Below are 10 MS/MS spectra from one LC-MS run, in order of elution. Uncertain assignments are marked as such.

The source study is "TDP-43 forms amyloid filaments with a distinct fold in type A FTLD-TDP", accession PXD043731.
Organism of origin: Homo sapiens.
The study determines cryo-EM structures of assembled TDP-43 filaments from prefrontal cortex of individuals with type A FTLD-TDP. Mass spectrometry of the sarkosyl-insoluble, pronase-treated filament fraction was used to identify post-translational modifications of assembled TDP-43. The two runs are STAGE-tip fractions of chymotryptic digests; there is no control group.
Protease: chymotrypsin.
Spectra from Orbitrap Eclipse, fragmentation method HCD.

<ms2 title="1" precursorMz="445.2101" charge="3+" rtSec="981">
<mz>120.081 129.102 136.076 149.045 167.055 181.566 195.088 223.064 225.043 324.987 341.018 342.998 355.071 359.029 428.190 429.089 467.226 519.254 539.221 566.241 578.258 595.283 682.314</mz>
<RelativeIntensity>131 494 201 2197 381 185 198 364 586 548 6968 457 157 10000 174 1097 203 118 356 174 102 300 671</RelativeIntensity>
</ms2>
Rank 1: GHSEQISQERY
Confidence: high
Cleavages seen: 5 of 10 | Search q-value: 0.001 | Measured neutral mass: 1332.608 Da
What each peak is: 682.314 is y5, 539.221 is b5, 595.283 is y4, 467.226 is y3, 136.076 is imm. Y, 195.088 is b2, 578.258 is y4-NH3

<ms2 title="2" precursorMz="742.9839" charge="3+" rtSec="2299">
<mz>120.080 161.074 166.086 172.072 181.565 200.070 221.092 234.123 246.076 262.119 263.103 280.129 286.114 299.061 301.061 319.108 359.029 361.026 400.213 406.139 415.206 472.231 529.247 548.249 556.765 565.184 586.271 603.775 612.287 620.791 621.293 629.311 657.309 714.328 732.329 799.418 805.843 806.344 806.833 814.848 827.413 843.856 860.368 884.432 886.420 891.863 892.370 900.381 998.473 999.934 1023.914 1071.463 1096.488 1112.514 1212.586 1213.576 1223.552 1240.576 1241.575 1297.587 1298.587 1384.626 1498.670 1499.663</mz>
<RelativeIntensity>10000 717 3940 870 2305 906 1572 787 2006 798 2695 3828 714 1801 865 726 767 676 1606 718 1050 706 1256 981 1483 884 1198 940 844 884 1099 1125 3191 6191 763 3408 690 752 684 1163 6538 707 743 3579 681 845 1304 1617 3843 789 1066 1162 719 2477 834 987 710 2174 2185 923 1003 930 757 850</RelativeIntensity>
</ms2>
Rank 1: GNSRGGGAGLGNNQGSNM[+15.9949]GGGMNF
Confidence: moderate
Close rivals: GNSRGGGAGLGNNQGSNMGGGM[+15.9949]NF (very low)
Measured neutral mass: 2225.930 Da
What each peak is under the best match: 120.080 is imm. F, 827.413 is b10, 714.328 is b9, 166.086 is y1, 998.473 is b12, 280.129 is y2, 884.432 is b11, 799.418 is a10, 657.309 is b8, 263.103 is y2-NH3, 1112.514 is b13, 1241.575 is b14 M+1, 1240.576 is b14, 900.381 is b21-NH3++, 556.765 is b13++, 529.247 is b6, 586.271 is b7, 814.848 is b18-NH3++, 629.311 is a8, 621.293 is b14++ M+1, 415.206 is b4, 1298.587 is b15 M+1, 548.249 is b13-NH3++, 1384.626 is b16, 1297.587 is b15, 620.791 is b14++, 172.072 is b2, 1499.663 is b17 M+1, 1212.586 is a14, 262.119 is y2-H2O, 1498.670 is b17, 319.108 is int. NM[+15.9949]G, 406.139 is int. GSNM[+15.9949], 286.114 is int. GNN, 1223.552 is b14-NH3, 472.231 is b5

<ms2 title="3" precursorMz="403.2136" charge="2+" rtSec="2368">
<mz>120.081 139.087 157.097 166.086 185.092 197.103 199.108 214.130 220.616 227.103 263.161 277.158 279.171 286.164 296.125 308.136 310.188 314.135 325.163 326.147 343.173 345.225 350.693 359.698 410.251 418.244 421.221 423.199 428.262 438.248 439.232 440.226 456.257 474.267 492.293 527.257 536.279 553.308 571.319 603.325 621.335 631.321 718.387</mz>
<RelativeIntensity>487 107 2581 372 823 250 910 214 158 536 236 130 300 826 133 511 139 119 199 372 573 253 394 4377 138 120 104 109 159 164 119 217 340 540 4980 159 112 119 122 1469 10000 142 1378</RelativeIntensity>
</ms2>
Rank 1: SPEGRLF
Confidence: very high
Cleavages seen: 5 of 6 | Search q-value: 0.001 | Measured neutral mass: 804.413 Da
What each peak is: 621.335 is y5, 492.293 is y4, 359.698 is y6++, 157.097 is a2, 603.325 is y5-H2O, 718.387 is y6, 199.108 is int. PE-CO, 185.092 is b2, 343.173 is int. EGR, 227.103 is int. PE, 120.081 is imm. F, 350.693 is y6-H2O++, 166.086 is y1, 456.257 is int. EGRL, 279.171 is y2, 440.226 is int. PEGR, 214.130 is int. GR, 325.163 is int. EGR-H2O, 527.257 is b5, 296.125 is b3-H2O, 418.244 is y3-NH3, 553.308 is int. PEGRL, 314.135 is b3

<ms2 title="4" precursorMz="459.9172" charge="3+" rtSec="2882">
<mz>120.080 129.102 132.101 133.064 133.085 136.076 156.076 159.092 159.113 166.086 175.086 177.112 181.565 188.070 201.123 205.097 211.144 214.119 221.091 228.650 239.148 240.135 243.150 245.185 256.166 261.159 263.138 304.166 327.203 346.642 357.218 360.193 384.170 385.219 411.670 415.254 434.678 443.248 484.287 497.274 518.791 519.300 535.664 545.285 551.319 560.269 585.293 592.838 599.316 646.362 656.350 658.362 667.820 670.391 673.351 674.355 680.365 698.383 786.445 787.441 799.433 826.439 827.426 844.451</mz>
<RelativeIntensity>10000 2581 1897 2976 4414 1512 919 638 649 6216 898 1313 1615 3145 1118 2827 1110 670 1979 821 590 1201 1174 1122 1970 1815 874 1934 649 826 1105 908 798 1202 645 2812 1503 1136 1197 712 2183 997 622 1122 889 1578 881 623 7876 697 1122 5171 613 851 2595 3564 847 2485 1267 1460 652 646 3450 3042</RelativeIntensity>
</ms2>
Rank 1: VREVDVEKVSAF
Confidence: very high
Cleavages seen: 6 of 11 | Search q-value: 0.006 | Measured neutral mass: 1376.730 Da
What each peak is: 120.080 is b2-NH3++, 599.316 is b5, 166.086 is y1, 827.426 is b7, 698.383 is b6, 518.791 is b9-H2O++, 385.219 is b3, 484.287 is b4, 551.319 is y5, 670.391 is a6, 680.365 is y6, 799.433 is a7, 239.148 is b2-NH3

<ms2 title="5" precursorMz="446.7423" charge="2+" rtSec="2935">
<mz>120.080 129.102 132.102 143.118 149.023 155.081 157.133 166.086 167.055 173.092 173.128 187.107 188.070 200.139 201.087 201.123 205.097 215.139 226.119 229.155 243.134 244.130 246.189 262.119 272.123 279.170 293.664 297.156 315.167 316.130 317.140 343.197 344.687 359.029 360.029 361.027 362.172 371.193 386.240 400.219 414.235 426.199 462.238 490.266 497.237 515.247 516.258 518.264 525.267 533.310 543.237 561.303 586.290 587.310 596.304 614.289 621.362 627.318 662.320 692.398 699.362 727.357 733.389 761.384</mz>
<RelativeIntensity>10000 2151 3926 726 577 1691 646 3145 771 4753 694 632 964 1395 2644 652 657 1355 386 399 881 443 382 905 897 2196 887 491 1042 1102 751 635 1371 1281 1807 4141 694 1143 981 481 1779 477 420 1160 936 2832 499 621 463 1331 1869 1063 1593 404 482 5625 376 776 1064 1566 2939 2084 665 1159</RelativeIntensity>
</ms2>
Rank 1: AEAKDVFL
Confidence: very high
Cleavages seen: 6 of 7 | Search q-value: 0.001 | Measured neutral mass: 891.470 Da
What each peak is: 120.080 is imm. F, 173.092 is a2, 132.102 is y1, 515.247 is b5, 201.087 is b2, 279.170 is y2, 414.235 is int. AKDV, 692.398 is y6, 490.266 is int. KDVF, 761.384 is b7, 315.167 is int. AKD, 497.237 is b5-H2O, 272.123 is b3, 362.172 is int. DVF, 733.389 is a7, 343.197 is int. KDV, 596.304 is b6-H2O, 400.219 is b4, 244.130 is a3, 621.362 is y5

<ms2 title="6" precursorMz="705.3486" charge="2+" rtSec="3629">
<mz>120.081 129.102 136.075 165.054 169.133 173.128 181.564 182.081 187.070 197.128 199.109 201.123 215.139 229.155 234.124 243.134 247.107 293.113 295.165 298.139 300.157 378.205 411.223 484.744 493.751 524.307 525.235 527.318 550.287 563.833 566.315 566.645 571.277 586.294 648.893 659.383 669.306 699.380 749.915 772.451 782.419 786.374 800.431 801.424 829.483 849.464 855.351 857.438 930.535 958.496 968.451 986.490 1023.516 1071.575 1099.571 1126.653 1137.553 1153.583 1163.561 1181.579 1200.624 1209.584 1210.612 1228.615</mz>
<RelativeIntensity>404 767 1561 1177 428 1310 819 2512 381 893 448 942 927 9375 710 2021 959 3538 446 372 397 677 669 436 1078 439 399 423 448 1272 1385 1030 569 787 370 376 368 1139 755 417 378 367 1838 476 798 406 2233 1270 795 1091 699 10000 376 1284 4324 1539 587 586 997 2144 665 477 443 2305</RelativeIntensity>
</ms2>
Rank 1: SLNRDLTGELEY
Confidence: very high
Cleavages seen: 8 of 11 | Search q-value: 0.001 | Measured neutral mass: 1408.683 Da
What each peak is: 986.490 is b9, 1099.571 is b10, 293.113 is y2-H2O, 182.081 is y1, 1228.615 is b11, 243.134 is int. EL, 800.431 is b7, 136.075 is imm. Y, 173.128 is a2, 1071.575 is a10, 857.438 is b8, 699.380 is b6, 958.496 is a9, 493.751 is b9++, 201.123 is b2, 215.139 is int. LT, 197.128 is int. LT-H2O, 586.294 is b5, 1200.624 is a11, 1209.584 is y10, 550.287 is b10++, 1210.612 is b11-H2O, 484.744 is b9-H2O++, 300.157 is int. GEL, 187.070 is int. GE, 782.419 is b7-H2O, 298.139 is b3-NH3

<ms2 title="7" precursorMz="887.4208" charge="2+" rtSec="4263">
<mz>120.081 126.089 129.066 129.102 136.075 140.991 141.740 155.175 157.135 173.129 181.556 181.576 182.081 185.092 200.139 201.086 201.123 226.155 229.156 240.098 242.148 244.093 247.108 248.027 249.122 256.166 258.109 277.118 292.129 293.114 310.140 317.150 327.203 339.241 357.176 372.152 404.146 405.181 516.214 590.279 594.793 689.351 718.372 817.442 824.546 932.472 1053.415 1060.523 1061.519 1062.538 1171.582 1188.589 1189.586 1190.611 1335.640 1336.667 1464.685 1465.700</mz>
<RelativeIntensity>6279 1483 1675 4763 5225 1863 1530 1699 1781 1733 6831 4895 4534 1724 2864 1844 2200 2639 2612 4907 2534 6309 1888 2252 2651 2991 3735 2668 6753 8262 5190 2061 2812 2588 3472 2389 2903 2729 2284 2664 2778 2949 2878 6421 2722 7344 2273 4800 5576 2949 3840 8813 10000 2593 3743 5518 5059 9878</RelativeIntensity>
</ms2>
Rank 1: KPITDYVDQQFEQY
Confidence: very high
Cleavages seen: 10 of 13 | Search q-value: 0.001 | Measured neutral mass: 1772.827 Da
What each peak is: 1189.586 is b10 M+1, 1188.589 is b10, 293.114 is y2-NH3, 932.472 is b8, 292.129 is y2-H2O, 817.442 is b7, 120.081 is imm. F, 1061.519 is b9 M+1, 136.075 is imm. Y, 310.140 is y2, 1464.685 is b12, 1060.523 is b9, 182.081 is y1, 1171.582 is b10-NH3, 1335.640 is b11, 689.351 is int. PITDYV, 718.372 is b6, 594.793 is b10++, 590.279 is int. PITDY, 226.155 is b2, 339.241 is b3, 372.152 is int. DQQ

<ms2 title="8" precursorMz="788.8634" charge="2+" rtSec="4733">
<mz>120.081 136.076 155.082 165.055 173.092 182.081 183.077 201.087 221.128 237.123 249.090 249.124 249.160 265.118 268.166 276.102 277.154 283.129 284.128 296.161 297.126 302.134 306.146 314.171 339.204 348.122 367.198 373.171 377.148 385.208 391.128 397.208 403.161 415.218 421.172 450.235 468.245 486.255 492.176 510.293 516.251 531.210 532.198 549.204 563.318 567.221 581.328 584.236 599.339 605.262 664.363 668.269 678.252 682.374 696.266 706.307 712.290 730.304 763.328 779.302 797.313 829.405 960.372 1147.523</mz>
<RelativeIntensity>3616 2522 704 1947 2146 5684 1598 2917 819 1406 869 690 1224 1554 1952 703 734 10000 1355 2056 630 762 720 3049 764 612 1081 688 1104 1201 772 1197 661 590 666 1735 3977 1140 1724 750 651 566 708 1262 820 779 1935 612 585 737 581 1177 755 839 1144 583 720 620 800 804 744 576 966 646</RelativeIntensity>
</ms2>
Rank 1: EALATITM[+15.9949]QDGFTY
Confidence: very high
Cleavages seen: 9 of 13 | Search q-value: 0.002 | Measured neutral mass: 1575.712 Da
What each peak is: 283.129 is y2, 182.081 is y1, 468.245 is b5-H2O, 120.081 is imm. F, 314.171 is b3, 201.087 is b2, 136.076 is imm. Y, 173.092 is a2, 296.161 is b3-H2O, 581.328 is b6-H2O, 492.176 is int. TM[+15.9949]QD, 183.077 is b2-H2O, 265.118 is y2-H2O, 385.208 is b4, 486.255 is b5, 377.148 is int. TM[+15.9949]Q, 367.198 is b4-H2O, 960.372 is y8-H2O, 249.090 is int. TM[+15.9949], 682.374 is b7-H2O, 221.128 is int. FT-CO, 391.128 is int. M[+15.9949]QD, 306.146 is int. GFT, 712.290 is y6-H2O, 276.102 is int. M[+15.9949]Q, 249.124 is int. FT, 421.172 is int. DGFT, 1147.523 is b11, 730.304 is y6, 584.236 is y5-H2O, 599.339 is b6, 829.405 is b8-H2O

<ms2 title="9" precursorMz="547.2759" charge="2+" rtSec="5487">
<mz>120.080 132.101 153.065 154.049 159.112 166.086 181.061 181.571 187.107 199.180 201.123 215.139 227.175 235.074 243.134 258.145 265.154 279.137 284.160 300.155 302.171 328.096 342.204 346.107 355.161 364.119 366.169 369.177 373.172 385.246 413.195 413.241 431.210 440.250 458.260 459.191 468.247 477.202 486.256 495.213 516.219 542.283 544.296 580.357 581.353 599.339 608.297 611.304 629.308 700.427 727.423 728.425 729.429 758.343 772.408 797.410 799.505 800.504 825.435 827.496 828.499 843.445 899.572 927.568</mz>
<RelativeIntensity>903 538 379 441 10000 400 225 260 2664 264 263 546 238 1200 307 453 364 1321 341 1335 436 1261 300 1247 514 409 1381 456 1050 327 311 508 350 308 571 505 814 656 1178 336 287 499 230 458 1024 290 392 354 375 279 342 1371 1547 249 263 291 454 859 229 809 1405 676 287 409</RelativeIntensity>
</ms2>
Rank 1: SVADLIESM[+15.9949]L
Confidence: very high
Cleavages seen: 8 of 9 | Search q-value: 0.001 | Measured neutral mass: 1092.537 Da
What each peak is: 159.112 is a2, 187.107 is b2, 366.169 is y3, 300.155 is int. ADL, 279.137 is y2, 346.107 is int. ESM[+15.9949]-H2O, 235.074 is int. SM[+15.9949], 486.256 is b5, 373.172 is b4, 468.247 is b5-H2O, 843.445 is y8-CH4SO, 477.202 is y4-H2O, 458.260 is a5, 215.139 is y2-CH4SO, 132.101 is y1, 355.161 is b4-H2O, 413.241 is int. ADLI, 258.145 is b3, 302.171 is y3-CH4SO, 364.119 is int. ESM[+15.9949], 608.297 is y5, 431.210 is y4-CH4SO, 495.213 is y4, 243.134 is int. IE, 342.204 is int. DLI, 797.410 is b8-H2O, 599.339 is b6, 199.180 is int. LI-CO, 772.408 is y7-CH4SO, 227.175 is int. LI, 544.296 is y5-CH4SO

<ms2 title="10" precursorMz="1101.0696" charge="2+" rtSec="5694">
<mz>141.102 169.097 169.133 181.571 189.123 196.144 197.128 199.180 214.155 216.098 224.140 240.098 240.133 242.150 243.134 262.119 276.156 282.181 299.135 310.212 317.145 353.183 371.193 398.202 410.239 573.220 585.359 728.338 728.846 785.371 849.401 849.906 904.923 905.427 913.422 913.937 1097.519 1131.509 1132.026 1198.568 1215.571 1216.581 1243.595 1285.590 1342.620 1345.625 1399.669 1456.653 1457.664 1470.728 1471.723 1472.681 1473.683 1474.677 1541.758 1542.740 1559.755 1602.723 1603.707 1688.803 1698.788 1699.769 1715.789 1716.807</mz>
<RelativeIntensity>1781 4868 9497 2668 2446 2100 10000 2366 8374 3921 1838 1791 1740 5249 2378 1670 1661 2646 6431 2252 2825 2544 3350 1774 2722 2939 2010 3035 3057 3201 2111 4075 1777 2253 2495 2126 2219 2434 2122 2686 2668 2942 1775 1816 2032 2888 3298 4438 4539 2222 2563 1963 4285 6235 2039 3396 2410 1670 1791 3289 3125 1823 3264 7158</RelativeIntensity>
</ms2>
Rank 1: QIEETIDRETSGNLEQLLL
Confidence: high
Cleavages seen: 5 of 18 | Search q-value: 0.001 | Measured neutral mass: 2200.125 Da
What each peak is: 214.155 is a2, 1474.677 is b13 M+1, 242.150 is b2, 1457.664 is b13-NH3 M+1, 1456.653 is b13-NH3, 1473.683 is b13, 849.906 is b15-NH3++, 371.193 is b3, 1715.789 is b15, 785.371 is b14-NH3++, 1698.788 is b15-NH3, 728.846 is b13-H2O++ M+1, 728.338 is b13-H2O++, 1216.581 is b10 M+1, 1198.568 is b10-NH3, 1215.571 is b10, 1471.723 is y13-NH3 M+1, 353.183 is b3-H2O, 913.422 is b16-H2O++, 1470.728 is y13-NH3, 1097.519 is b9-NH3, 913.937 is b16-NH3++, 849.401 is b15-H2O++, 1342.620 is b12-NH3, 224.140 is b2-H2O, 1285.590 is b11-NH3